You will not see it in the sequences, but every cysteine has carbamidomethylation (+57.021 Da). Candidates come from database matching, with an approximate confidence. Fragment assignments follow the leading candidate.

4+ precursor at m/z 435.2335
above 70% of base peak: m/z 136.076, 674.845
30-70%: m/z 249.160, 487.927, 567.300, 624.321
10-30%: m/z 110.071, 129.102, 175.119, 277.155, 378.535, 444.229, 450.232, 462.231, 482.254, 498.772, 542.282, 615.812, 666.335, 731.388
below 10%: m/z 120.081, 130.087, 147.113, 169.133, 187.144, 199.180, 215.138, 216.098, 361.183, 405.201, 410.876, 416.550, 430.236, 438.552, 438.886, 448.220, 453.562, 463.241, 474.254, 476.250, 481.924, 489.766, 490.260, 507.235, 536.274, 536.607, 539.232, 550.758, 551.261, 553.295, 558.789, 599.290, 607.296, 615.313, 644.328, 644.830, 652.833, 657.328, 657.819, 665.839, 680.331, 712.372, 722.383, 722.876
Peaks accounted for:
immonium H 110.071
immonium Y 136.076
y1 175.119
LT-CO internal 187.144
LT internal 215.138
TN internal 216.098
a2 249.160
b2 277.155
y3 361.183
y9³⁺ 378.535
y10³⁺ 416.550
y11³⁺ 450.232
y4 462.231
y12³⁺ 487.927
y8-H2O²⁺ 489.766
y8-NH3²⁺ 490.260
y8²⁺ 498.772
y13³⁺ 542.282
y9-NH3²⁺ 558.789
y9²⁺ 567.300
y5 599.290
y10-H2O²⁺ 615.313
y10-NH3²⁺ 615.812
y10²⁺ 624.321
y11-H2O²⁺ 665.839
y11-NH3²⁺ 666.335
y11²⁺ 674.845
y6 712.372
y12-H2O²⁺ 722.383
y12-NH3²⁺ 722.876
y12²⁺ 731.388
ID: LYLTNHQRIHTGER, probability 99%
Molecular formula: C75H120N26O22; Theoretical neutral mass: 1736.9070 Da; Precursor mass error: -1.2 ppm; Bond coverage: 11 of 13; Residues whose order the peaks leave open: Q7-R8, G12-E13

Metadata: Spectra were acquired by HCD fragmentation. Source: synthetic peptides.